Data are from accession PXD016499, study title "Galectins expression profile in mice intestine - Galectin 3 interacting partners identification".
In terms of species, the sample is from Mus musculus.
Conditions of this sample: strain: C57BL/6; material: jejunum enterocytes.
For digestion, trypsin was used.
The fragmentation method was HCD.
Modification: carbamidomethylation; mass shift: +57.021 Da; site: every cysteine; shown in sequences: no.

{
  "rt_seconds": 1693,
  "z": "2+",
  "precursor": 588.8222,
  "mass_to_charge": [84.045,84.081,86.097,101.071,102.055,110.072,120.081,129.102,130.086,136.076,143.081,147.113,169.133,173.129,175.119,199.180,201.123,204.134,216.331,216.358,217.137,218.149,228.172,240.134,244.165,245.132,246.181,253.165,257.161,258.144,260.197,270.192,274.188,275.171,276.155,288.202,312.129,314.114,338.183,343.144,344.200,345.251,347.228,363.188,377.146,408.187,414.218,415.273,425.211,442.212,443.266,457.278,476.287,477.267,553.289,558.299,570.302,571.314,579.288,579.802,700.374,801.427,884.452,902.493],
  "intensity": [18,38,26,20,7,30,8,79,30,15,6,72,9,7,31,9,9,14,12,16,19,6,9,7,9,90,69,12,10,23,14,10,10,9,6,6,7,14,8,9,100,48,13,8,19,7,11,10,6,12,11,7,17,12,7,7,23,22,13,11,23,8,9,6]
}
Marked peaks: y_1 (147.113) | y_2 (275.171) | y_4 (477.267) | b_2 (270.192) | b_5 (700.374) | b_6 (801.427) | y_1-18 (129.102) | y_1-17 (130.086) | y_2-18 (257.161) | y_2-17 (258.144) | b_2-17 (253.165) | Imm-Q-17 (84.045) | Imm-K-17 (84.081) | Imm-L/I (86.097) | Imm-Q (101.071)
Best match: LRIW(ox)DTTQK
Certainty: 0.70
Observed mass: 1175.630 Da